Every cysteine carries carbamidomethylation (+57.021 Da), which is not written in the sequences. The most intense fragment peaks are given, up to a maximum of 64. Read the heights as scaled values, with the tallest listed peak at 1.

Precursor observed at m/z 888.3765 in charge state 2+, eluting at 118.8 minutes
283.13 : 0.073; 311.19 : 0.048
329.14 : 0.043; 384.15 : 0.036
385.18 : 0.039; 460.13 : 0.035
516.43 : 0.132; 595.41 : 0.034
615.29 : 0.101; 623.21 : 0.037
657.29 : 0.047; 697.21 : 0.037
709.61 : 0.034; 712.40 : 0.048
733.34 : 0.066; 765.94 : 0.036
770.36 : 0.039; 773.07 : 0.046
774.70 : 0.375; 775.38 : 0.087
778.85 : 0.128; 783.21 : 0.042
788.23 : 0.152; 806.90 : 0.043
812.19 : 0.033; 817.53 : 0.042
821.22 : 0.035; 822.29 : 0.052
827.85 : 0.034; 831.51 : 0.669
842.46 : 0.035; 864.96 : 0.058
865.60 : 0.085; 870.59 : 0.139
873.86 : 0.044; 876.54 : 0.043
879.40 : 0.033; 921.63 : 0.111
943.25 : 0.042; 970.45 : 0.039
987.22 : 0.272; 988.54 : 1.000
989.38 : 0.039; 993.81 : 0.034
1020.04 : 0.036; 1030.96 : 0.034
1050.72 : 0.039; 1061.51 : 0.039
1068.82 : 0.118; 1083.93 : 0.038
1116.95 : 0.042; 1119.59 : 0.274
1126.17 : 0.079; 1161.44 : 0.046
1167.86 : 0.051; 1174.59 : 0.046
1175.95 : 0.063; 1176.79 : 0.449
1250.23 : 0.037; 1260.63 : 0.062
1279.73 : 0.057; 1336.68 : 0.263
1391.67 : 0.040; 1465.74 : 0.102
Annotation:
311.19 b2
385.18 y3
516.43 y4
615.29 y5
657.29 b5
770.36 b6-H2O
788.23 b6
806.90 y13 2+
988.54 y8
989.38 y8 13C
1119.59 y9
1161.44 b9
1260.63 b10
1279.73 y10
1336.68 y11
1391.67 b11
1465.74 y12
Best candidate: YFEGCMPFEVMAER[Label:13C(6)15N(4)]
Estimated confidence: 99%
PTMs: a heavy SILAC label on R14; Formula: C72[13C]6H112N14[15N]4O23S3; Calculated mass: 1774.7393 Da; Precursor error: -0.5 ppm; Explained intensity: 38%; From protein: Methylenetetrahydrofolate--tRNA-(uracil-5-)-methyltransferase TrmFO (trmFO, A6QGF1); Residues: 221-234; Taxon: Staphylococcus aureus; Measured neutral mass: 1774.738 Da

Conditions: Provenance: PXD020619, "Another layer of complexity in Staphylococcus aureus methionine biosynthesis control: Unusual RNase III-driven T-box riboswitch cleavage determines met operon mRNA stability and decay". Sample organism: Staphylococcus aureus subsp. aureus str. Newman. The proteins underwent trypsin digestion. Precursor fragmentation: CID. MS2 resolution: low (0.5 m/z tolerance).